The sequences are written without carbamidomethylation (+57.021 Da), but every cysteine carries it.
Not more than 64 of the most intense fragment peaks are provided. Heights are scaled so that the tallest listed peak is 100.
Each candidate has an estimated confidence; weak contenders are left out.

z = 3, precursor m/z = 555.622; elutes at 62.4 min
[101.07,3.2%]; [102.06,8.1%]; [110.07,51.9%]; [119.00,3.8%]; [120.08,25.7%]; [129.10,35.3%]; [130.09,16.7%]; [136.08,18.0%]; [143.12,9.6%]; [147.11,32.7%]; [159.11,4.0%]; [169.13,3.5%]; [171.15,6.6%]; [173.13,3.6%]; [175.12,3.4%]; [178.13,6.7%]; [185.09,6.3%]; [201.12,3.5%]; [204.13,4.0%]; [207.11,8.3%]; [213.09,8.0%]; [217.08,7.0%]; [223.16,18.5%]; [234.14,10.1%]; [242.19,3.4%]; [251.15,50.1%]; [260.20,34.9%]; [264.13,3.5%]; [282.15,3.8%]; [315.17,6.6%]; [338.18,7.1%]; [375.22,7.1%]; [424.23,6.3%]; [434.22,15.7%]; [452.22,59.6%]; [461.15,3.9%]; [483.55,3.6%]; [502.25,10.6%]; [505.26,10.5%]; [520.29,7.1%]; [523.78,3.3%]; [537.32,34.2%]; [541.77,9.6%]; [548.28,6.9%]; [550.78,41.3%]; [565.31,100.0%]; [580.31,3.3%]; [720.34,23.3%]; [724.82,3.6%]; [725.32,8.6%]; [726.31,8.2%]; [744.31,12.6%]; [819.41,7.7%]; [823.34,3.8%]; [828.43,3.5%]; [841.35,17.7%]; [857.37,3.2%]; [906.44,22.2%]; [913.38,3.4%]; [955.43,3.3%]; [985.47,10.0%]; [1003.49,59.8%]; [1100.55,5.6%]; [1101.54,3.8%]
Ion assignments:
- 147.11: y1
- 260.20: y2
- 375.22: y3
- 720.34: y6
- 819.41: y7
- 906.44: y8
- 1003.49: y9
- 502.25: y9++
- 1100.55: y10
- 550.78: y10++
- 251.15: b2
- 338.18: b3
- 452.22: b4
- 565.31: b5
- 129.10: y1-H2O
- 130.09: y1-NH3
- 242.19: y2-H2O
- 985.47: y9-H2O
- 541.77: y10-H2O++
- 434.22: b4-H2O
- 548.28: b5-NH3
- 828.43: b8-H2O
- 223.16: a2
- 424.23: a4
- 537.32: a5
- 173.13: internal LS-CO
- 185.09: internal PS
- 201.12: internal LS
- 217.08: internal SE
- 264.13: internal PPS-H2O
- 282.15: internal PPS
- 315.17: internal LSN
- 461.15: internal SEED
- 102.06: immonium E
- 110.07: immonium H
Putative peptide: HLSNIPPSVSEEDLK 99%
PTMs: none | Monoisotopic mass: 1663.8417 Da | Explained intensity: 77% | Bond coverage: 11 of 14 | Species: Homo sapiens | Observed mass: 1663.844 Da | Stretches of unproven order: H1-L2, S10-E12

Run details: The origin of the sample is Homo sapiens. Conditions of this sample: method: Q Exactive, LC-MS/MS. The experiment used HCD for fragmentation.